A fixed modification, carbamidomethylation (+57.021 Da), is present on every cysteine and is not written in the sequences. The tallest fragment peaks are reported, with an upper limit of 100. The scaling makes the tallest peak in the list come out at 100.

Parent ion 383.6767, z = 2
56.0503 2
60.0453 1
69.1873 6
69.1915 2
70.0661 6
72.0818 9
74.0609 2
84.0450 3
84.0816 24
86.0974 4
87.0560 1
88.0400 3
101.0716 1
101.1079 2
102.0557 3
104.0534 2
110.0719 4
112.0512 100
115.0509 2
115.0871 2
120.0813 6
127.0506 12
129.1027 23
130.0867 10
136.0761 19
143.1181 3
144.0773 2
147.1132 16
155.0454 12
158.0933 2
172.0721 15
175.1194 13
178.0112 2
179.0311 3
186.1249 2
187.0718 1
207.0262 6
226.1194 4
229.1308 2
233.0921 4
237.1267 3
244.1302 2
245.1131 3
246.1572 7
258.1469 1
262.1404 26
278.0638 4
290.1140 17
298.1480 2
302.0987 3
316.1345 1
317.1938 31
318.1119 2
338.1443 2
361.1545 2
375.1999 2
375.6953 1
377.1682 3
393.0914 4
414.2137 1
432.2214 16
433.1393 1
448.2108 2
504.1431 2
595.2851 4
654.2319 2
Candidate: GNYDAAR (prob. 98%)
Molecular formula: C31H47N11O12 | Precursor mass error: -2.2 ppm | Share of listed intensity explained: 28% | Bond coverage: 5 of 6 | Neutral mass: 765.339 Da | Stretches of unproven order: G1-N2
Fragment matches:
| m/z | ion |
|---|---|
| 175.1194 | y1 |
| 246.1572 | y2 |
| 317.1938 | y3 |
| 432.2214 | y4 |
| 595.2851 | y5 |
| 298.1480 | y5++ |
| 172.0721 | b2 |
| 158.0933 | y1-NH3 |
| 229.1308 | y2-NH3 |
| 414.2137 | y4-H2O |
| 155.0454 | b2-NH3 |
| 318.1119 | b3-NH3 |
| 433.1393 | b4-NH3 |
| 144.0773 | a2 |
| 87.0560 | immonium N |
| 88.0400 | immonium D |
| 136.0761 | immonium Y |

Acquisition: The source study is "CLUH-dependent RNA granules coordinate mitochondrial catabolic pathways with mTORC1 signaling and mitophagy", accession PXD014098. Source species: Mus musculus. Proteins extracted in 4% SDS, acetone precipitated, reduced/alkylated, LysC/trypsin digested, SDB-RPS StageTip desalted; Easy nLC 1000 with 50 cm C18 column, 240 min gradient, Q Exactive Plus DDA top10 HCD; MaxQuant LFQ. Conditions of this sample: material: primary hepatocytes; genotype: liver-specific Cluh knockout. The peptides come from proteins digested with trypsin. The fragments were produced by HCD.